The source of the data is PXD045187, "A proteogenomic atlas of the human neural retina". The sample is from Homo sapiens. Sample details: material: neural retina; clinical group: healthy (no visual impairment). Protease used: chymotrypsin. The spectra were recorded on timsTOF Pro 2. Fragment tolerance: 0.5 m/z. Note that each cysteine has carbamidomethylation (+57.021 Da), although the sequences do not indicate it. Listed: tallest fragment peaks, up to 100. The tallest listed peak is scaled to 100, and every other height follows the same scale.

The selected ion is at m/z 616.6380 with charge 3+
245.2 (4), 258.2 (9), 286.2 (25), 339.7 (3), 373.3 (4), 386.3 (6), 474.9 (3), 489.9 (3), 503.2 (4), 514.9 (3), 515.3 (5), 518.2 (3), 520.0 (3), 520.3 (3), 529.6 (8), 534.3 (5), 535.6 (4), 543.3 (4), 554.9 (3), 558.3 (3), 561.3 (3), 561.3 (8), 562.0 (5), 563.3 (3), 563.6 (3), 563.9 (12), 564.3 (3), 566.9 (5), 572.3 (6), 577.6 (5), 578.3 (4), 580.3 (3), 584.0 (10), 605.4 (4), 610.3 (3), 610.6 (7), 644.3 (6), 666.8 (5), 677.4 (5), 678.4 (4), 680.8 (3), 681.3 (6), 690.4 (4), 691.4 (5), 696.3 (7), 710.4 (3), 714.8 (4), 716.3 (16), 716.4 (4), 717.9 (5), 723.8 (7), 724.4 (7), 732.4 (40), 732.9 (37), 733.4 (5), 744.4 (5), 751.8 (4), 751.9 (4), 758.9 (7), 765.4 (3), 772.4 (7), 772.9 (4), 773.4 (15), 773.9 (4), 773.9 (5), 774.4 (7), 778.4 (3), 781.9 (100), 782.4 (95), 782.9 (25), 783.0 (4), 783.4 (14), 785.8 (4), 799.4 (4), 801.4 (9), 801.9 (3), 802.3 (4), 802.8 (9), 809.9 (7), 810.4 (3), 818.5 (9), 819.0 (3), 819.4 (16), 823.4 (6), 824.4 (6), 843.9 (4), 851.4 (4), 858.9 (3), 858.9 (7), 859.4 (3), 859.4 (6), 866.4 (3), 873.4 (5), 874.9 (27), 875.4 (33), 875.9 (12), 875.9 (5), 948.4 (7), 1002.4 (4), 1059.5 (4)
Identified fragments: 781.9 = y14++; 732.4 = y13++; 874.9 = y15++; 286.2 = b2; 819.4 = y7; 584.0 = y15+++; 801.4 = y7-H2O; 258.2 = a2; 561.3 = y5; 948.4 = y8; 772.4 = b7; 690.4 = y6
Peptide call: VWVGKDSQEEEKTEAL
P(correct): 0.99
Other contenders: none close
PTMs: none
Elemental formula: C80H126N20O30
Monoisotopic mass: 1846.8949 Da
Precursor mass error: -1.5 ppm
Matched intensity: 30%
Cleavages seen: 8 of 15
Observed mass: 1846.892 Da
Residues the ladder does not order: G4-S7, K12-L16